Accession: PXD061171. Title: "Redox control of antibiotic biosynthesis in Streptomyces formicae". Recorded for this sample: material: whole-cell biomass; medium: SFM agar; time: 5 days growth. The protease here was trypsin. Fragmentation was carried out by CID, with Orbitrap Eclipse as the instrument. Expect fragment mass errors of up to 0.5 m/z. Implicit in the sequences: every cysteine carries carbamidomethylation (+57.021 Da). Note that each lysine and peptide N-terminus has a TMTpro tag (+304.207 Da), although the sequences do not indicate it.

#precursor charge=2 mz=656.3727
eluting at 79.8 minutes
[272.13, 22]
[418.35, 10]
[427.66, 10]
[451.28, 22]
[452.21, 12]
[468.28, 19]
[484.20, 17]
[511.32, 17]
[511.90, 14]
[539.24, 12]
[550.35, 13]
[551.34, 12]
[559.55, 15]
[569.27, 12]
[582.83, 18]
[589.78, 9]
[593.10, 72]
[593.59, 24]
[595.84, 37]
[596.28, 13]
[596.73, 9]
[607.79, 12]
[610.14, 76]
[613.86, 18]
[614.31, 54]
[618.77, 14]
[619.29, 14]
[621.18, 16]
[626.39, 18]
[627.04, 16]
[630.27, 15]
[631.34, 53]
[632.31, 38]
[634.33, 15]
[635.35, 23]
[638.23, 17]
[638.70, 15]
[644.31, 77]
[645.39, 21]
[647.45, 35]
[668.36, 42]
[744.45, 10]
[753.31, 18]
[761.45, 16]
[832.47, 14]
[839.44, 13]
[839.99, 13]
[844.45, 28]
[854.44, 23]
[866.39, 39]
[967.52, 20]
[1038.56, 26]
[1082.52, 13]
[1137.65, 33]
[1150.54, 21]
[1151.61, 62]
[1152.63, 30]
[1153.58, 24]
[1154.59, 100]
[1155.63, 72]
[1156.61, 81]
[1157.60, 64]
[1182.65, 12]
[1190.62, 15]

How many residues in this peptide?
8 residues in total.

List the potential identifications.
YAEWLAVR
Estimated confidence: 0.99
Close rivals: nothing close

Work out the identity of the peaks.
468.28: b_1, 511.32: a_2, 539.24: b_2, 644.31: y_5, 645.39: y_5 isotope, 647.45: prec-H2O++, 668.36: b_3, 844.45: y_7, 854.44: b_4, 967.52: b_5, 1038.56: b_6, 1137.65: b_7

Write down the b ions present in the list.
b1, b2, b3, b4, b5, b6 and b7.

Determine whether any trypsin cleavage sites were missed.
Zero missed sites.